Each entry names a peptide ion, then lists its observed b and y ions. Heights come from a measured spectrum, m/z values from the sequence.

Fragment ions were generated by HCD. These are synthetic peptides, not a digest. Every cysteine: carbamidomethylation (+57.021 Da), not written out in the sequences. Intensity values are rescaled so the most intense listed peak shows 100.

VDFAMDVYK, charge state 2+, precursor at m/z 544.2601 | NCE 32
    147.113 <15> = y1
    215.103 <85> = b2
    310.176 <52> = y2
    362.171 <16> = b3
    409.245 <25> = y3
    433.208 <10> = b4
    437.212 <6> = y7^2+
    524.271 <25> = y4
    564.249 <10> = b5
    655.312 <67> = y5
    679.276 <9> = b6
    726.349 <76> = y6
    873.417 <100> = y7
    988.444 <73> = y8

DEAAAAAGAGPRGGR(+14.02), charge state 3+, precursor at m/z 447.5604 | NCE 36
    245.077 <100> = b2
    278.669 <3> = y5^2+
    307.180 <4> = y6^2+
    316.114 <33> = b3
    342.699 <4> = y7^2+
    371.209 <18> = y8^2+
    387.151 <6> = b4
    406.728 <35> = y9^2+
    442.246 <67> = y10^2+
    477.765 <94> = y11^2+
    513.284 <81> = y12^2+
    548.802 <74> = y13^2+
    613.353 <2> = y6
    741.411 <4> = y8
    812.449 <4> = y9
    883.486 <2> = y10

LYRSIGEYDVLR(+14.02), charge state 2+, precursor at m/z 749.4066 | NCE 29
    189.135 <65> = y1
    277.155 <7> = b2
    401.287 <93> = y3
    433.256 <21> = b3
    549.267 <21> = b9^2+
    598.801 <6> = b10^2+
    611.333 <10> = y10^2+
    679.377 <21> = y5
    819.436 <17> = b7
    865.441 <24> = y7
    978.525 <19> = y8
    1065.557 <41> = y9
    1097.526 <100> = b9
    1196.595 <23> = b10
    1309.679 <38> = b11

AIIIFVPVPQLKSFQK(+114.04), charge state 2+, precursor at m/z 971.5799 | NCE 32
    185.128 <16> = b2
    261.156 <15> = y1
    298.213 <53> = b3
    389.214 <3> = y2
    411.297 <39> = b4
    536.283 <3> = y3
    545.306 <11> = y8^2+
    558.365 <24> = b5
    623.315 <4> = y4
    643.367 <2> = y10^2+
    657.433 <6> = b6
    751.410 <13> = y5
    864.494 <8> = y6
    879.519 <2> = y14^2+
    992.552 <1> = y7
    1089.605 <73> = y8
    1188.674 <4> = y9
    1285.726 <100> = y10
    1384.795 <13> = y11
    1531.863 <9> = y12
    1553.945 <1> = b14
    1644.947 <3> = y13

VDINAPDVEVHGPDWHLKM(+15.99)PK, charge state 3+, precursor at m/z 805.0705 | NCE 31
    147.113 <4> = y1
    215.103 <28> = b2
    244.166 <16> = y2
    328.187 <9> = b3
    391.201 <12> = y3
    442.230 <9> = b4
    478.263 <4> = y7^2+
    513.267 <18> = b5
    519.296 <7> = y4
    612.813 <4> = y10^2+
    632.380 <4> = y5
    681.343 <15> = y11^2+
    725.346 <2> = b7
    730.877 <6> = y12^2+
    769.439 <3> = y6
    795.398 <7> = y13^2+
    844.932 <13> = y14^2+
    902.446 <7> = y15^2+
    950.972 <100> = y16^2+
    955.518 <16> = y7
    986.491 <24> = y17^2+
    1012.005 <14> = b18^2+
    1043.512 <25> = y18^2+
    1070.545 <2> = y8
    1100.054 <7> = y19^2+
    1157.568 <5> = y20^2+
    1167.598 <5> = y9
    1224.619 <15> = y10
    1361.678 <11> = y11